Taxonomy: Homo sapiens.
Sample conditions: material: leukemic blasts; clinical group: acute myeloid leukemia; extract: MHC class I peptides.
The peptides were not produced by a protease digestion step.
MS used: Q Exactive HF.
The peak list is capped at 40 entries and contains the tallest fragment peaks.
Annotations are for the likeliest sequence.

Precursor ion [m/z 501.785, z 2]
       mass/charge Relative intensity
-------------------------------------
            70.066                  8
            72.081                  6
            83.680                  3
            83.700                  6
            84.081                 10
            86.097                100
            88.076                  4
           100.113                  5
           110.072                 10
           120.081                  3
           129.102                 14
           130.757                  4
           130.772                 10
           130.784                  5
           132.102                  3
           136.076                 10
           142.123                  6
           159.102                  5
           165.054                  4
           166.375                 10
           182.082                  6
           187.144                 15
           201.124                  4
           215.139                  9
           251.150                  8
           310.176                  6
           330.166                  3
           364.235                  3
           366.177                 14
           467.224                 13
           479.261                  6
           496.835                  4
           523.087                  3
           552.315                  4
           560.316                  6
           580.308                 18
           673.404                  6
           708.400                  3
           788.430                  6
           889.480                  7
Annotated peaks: {"y1 +Y": 182.08, "y2 +K": 310.18, "y4 +HI": 560.32, "y5 +I": 673.40, "y6 +D": 788.43, "y7 +T": 889.48, "b2 +IT": 215.14, "b3 +D": 330.17, "b5 +IH": 580.31, "a2": 187.14, "a5": 552.32, "int(IH)": 251.15, "int(IHI)": 364.24, "int(DIH)": 366.18, "int(TDIH)": 467.22, "int(DIHI)": 479.26, "imm. K-NH3": 84.08, "imm. L/I": 86.10, "imm. H": 110.07, "imm. Y": 136.08}
Proposed peptide: ITDIHIKY (0.99)
Molecular formula: C47H75N11O13; Monoisotopic mass: 1001.5546 Da; Bond coverage: 7 of 7; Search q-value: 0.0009; Organism: Homo sapiens; Order not shown by the fragments: none